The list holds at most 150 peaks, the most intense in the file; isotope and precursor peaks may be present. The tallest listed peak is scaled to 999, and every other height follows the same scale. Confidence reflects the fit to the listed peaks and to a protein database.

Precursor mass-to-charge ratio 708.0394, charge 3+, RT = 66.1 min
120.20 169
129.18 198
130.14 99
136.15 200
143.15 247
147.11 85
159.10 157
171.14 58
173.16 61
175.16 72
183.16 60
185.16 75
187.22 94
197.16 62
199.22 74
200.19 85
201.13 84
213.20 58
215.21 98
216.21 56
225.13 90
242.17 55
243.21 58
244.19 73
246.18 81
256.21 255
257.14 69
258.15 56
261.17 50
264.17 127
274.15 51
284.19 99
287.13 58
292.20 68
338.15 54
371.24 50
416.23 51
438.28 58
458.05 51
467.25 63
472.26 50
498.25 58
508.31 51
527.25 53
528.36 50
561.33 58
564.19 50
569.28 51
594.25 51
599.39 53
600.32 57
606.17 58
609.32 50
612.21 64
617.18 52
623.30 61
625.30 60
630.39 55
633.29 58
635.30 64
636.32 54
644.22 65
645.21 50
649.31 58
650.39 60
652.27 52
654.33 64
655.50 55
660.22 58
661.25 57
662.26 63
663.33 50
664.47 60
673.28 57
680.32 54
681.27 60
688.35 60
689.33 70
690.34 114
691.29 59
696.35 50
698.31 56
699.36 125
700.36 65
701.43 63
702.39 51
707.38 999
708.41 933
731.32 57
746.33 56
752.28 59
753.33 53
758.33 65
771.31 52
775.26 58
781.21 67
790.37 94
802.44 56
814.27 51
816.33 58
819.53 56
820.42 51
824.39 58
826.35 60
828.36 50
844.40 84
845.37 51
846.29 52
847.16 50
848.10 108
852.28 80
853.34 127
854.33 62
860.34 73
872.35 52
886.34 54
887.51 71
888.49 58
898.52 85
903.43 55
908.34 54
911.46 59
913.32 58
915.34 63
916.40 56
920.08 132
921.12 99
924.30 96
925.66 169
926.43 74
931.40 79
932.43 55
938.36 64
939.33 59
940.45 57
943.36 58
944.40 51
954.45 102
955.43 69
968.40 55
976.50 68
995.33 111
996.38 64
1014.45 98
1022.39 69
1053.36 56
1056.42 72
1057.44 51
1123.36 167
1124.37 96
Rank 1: (+57.02)-LLSLTDKDALAATEEM(+15.99)SIK
Certainty: 0.80
Close rivals: something else (prob. 0.20)
Peaks accounted for:
147.11	y(1)
623.30	y(5)
752.28	y(6)
853.34	y(7)
924.30	y(8)
995.33	y(9)
498.25	y(9)++
920.08	y(17)++
976.50	y(18)++
284.19	b(2)
371.24	b(3)
828.36	b(7)
943.36	b(8)
1014.45	b(9)
564.19	b(10)++
635.30	b(12)++
606.17	y(5)-NH3
256.21	a(2)
854.33	y(7) 13C
996.38	y(9) 13C

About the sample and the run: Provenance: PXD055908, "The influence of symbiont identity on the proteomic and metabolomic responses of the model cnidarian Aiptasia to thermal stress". The sample derives from Exaiptasia diaphana. The sample: material: host tissue fraction (symbionts removed). The sample was digested using trypsin. Instrument: Orbitrap Fusion Lumos (fragmentation by HCD). Fragment m/z values are accurate only to about 0.5.